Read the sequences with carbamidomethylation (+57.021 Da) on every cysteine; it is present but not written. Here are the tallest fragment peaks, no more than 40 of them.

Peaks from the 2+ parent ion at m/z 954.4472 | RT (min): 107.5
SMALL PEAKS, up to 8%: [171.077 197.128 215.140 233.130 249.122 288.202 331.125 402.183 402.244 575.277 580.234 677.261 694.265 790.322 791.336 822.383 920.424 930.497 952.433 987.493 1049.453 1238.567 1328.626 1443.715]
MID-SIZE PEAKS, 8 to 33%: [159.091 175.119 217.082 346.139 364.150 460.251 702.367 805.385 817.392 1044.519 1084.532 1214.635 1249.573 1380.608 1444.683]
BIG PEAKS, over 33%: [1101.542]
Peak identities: 175.12 is y1 +R, 288.20 is y2 +L, 402.24 is y3 +N, 702.37 is y5 +NW, 817.39 is y6 +D, 987.49 is y8 +GI, 1044.52 is y9 +G, 1101.54 is y10 +G, 1214.64 is y11 +I, 217.08 is b2 +TD, 364.15 is b3 +F, 694.27 is b6 +TDN, 346.14 is b3-H2O, 790.32 is b7-NH3, 249.12 is int. FT, 331.13 is int. TDN, 159.09 is imm W
Call: TDFTDNIGGGIDNWNLR [very high]
Modifications: none | Molecular formula: C82H122N24O29 | Bonds covered: 11 of 16 | Observed mass: 1906.880 Da | Order taken from the database: T1-D2, T4-N6, G10-I11, N13-W14

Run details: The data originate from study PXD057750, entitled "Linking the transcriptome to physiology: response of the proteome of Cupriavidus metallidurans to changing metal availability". Taxon: Cupriavidus metallidurans CH34. Experimental condition: medium: Tris-buffered mineral salt medium with sodium gluconate. For digestion, trypsin was used. Precursors were fragmented using HCD; instrument: Orbitrap Exploris 480.